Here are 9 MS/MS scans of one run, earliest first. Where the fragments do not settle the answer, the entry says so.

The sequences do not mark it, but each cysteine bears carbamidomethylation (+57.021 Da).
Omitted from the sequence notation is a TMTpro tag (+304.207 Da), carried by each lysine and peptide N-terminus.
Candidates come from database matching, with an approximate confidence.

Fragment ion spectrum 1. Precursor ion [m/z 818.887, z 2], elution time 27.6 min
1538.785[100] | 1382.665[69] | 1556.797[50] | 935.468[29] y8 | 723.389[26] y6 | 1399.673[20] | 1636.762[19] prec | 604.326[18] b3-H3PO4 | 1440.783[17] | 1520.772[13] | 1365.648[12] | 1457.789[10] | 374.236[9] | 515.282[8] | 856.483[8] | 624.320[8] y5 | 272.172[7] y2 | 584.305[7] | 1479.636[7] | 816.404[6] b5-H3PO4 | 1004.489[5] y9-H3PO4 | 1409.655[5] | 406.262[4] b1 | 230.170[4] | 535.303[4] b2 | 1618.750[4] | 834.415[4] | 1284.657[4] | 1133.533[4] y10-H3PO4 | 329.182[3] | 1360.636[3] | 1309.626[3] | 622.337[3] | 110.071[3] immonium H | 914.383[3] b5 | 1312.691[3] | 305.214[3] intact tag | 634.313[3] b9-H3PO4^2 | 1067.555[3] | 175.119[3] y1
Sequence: TES[+79.9663]PDVSHQPR, 99%
Modifications: phosphorylation on S3
Calculated monoisotopic mass: 1635.7579 Da
Matched intensity: 28%
From protein: Family with sequence similarity 114, member A2 (Fam114a2, A0ABK0LAK6)
Neutral mass: 1635.759 Da

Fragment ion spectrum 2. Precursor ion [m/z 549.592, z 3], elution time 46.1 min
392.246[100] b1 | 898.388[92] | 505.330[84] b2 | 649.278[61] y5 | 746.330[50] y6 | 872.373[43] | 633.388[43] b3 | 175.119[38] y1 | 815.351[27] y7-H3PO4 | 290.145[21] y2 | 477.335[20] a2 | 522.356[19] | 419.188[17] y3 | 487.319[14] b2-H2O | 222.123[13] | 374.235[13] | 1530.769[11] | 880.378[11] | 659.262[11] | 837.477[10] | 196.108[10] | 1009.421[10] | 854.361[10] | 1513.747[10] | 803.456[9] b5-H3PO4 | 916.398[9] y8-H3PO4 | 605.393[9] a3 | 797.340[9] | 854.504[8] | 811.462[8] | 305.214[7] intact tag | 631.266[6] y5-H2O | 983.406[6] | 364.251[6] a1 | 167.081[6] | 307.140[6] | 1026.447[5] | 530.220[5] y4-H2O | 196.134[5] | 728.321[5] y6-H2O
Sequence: SIQTS[+79.9663]PTEEDR, 95%; or SIQT[+79.9663]SPTEEDR, 5%
The site of the modification is ambiguous.
Modifications: phosphorylation on S5
Calculated monoisotopic mass: 1645.7521 Da
Matched intensity: 63%
From protein: Formin 2 (Fmn2, A0A8I6AUE2)
Neutral mass: 1645.754 Da

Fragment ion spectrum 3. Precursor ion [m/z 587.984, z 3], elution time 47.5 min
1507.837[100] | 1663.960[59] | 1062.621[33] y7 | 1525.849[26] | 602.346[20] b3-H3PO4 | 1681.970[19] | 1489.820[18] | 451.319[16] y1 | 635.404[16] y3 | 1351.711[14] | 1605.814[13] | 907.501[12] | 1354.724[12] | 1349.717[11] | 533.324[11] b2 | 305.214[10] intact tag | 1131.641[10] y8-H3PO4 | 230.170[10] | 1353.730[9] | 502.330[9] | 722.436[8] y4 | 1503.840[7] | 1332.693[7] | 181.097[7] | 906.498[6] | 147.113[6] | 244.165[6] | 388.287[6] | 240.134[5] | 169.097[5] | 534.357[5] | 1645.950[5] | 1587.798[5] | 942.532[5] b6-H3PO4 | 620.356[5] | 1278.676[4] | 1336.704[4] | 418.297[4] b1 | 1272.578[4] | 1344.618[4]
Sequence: LDS[+79.9663]PSRSPSK, 90%; or LDSPS[+79.9663]RSPSK, 10%
The site of the modification is ambiguous.
Modifications: phosphorylation on S3
Calculated monoisotopic mass: 1760.9319 Da
Matched intensity: 25%
From protein: RCG58016 (C2cd2l, Q5U2P5)
Neutral mass: 1760.930 Da

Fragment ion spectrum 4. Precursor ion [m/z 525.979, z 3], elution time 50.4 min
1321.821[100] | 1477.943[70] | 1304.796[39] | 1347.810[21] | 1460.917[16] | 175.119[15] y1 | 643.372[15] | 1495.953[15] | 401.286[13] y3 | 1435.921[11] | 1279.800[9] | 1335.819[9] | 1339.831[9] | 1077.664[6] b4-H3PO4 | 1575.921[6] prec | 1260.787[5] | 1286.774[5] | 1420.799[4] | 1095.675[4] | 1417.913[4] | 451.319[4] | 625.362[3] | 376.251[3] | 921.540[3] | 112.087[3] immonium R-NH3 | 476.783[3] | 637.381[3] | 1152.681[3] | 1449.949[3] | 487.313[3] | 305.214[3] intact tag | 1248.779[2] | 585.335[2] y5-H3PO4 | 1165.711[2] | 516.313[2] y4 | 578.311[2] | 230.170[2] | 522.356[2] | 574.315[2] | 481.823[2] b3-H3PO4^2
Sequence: RKS[+79.9663]DLLR, 90%
Modifications: phosphorylation on S3
Calculated monoisotopic mass: 1574.9155 Da
Matched intensity: 12%
Neutral mass: 1574.915 Da

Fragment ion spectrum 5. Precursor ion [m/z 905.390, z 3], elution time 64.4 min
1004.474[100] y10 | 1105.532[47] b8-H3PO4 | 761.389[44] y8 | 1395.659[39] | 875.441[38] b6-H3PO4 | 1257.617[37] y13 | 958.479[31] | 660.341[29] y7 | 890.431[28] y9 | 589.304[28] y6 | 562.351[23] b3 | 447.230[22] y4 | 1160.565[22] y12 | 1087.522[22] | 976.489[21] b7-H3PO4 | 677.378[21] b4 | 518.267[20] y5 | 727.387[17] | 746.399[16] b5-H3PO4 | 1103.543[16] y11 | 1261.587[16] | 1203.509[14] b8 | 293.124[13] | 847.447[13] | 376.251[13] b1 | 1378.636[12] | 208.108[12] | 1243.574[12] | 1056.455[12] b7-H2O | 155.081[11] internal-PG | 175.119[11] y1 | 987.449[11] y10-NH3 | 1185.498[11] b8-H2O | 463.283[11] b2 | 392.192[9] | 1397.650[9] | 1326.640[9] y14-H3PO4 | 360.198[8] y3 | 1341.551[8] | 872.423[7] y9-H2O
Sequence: ASVDS[+79.9663]ETESS[+79.9663]PGVNETAAASGQR, 95%
Modifications: phosphorylation on S5 and phosphorylation on S10
Calculated monoisotopic mass: 2713.1442 Da
Matched intensity: 75%
From protein: mRNA cap guanine-N(7) methyltransferase (Rnmt, Q5U2U7)
Neutral mass: 2713.148 Da

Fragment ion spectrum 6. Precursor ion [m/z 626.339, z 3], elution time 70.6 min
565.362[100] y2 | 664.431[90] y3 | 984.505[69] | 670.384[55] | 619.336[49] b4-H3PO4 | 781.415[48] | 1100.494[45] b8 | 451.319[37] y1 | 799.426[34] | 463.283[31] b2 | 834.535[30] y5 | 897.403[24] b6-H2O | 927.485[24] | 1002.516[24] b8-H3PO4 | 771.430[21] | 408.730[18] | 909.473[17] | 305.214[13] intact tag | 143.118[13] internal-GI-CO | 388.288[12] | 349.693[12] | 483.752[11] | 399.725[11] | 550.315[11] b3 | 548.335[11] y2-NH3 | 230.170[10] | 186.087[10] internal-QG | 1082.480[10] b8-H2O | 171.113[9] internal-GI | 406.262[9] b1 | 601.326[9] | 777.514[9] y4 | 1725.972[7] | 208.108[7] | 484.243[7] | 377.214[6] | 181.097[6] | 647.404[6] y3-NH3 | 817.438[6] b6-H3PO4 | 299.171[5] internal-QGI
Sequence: TGSS[+79.9663]PTQGIVNK, 98%
Modifications: phosphorylation on S4
Calculated monoisotopic mass: 1875.9952 Da
Matched intensity: 58%
From protein: C-Jun-amino-terminal kinase-interacting protein 3 (Mapk8ip3, E9PSK7)
Neutral mass: 1875.995 Da

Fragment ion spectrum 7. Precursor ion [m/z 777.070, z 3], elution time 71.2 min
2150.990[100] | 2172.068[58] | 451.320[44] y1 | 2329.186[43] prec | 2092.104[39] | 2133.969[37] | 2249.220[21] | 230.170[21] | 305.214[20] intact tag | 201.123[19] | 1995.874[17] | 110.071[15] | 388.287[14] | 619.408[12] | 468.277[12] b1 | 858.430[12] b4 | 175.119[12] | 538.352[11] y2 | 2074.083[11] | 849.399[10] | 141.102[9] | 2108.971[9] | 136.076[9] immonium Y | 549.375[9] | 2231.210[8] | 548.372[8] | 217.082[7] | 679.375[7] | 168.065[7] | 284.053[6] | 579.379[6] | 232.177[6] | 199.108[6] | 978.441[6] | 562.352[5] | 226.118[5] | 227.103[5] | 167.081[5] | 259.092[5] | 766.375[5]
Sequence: YFQDEEY[+79.9663]KSK, 85%; or YFQDEEYKS[+79.9663]K, 5%
The site of the modification is ambiguous.
Modifications: phosphorylation on Y7
Calculated monoisotopic mass: 2328.1861 Da
Matched intensity: 23%
From protein: Synaptic vesicle glycoprotein 2B (Sv2b, Q63564)
Neutral mass: 2328.188 Da

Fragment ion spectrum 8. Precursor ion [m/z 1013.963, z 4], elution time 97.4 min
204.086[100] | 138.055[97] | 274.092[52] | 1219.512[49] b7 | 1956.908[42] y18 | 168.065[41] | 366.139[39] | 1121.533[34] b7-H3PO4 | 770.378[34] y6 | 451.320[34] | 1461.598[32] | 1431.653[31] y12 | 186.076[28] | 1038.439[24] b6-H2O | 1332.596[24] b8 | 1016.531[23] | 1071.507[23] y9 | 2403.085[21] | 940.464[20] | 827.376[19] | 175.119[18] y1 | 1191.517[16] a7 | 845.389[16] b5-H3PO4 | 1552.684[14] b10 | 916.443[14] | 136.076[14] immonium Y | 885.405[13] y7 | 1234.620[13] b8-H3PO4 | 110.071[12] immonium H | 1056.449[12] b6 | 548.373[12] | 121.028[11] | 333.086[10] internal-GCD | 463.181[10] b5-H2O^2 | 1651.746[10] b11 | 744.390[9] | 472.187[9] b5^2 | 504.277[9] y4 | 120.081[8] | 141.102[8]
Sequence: SS[+79.9663]CHSLYLYGVGCDLPASGNVTQMSVDHEESLR, 50%; or S[+79.9663]SCHSLYLYGVGCDLPASGNVTQMSVDHEESLR, 35%; or SSCHS[+79.9663]LYLYGVGCDLPASGNVTQMSVDHEESLR, 5%
The site of the modification is ambiguous.
From protein: Neurofibromin (Nf1, P97526)
Neutral mass: 4051.823 Da

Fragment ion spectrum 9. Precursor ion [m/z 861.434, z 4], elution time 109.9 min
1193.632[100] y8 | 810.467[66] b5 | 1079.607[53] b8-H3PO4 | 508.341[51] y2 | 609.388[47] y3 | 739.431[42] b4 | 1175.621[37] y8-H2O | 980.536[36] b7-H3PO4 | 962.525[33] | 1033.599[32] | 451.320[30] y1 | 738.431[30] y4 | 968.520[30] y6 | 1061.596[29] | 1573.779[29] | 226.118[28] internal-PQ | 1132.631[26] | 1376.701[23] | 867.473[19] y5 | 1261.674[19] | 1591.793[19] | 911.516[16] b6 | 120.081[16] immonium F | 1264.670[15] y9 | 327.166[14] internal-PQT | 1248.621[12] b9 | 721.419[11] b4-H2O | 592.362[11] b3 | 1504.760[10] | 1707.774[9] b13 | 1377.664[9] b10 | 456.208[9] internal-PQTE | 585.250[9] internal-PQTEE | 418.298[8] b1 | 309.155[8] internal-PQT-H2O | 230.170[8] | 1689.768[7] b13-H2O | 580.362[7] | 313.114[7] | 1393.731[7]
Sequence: LSSFATS[+79.9663]VAEDQSVASLTAPQTEETGK, 98%
Modifications: phosphorylation on S7
Calculated monoisotopic mass: 3441.7049 Da
Matched intensity: 74%
Neutral mass: 3441.707 Da

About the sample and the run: Sample origin: Rattus norvegicus. Recorded for this sample: material: hippocampus; time: young adult (8 weeks old at start); extract: phosphopeptide enrichment; tmt mix: ethanol gavage and water gavage rats; fraction: 3. Proteins were cut into peptides with trypsin. Spectra were acquired on Q Exactive HF.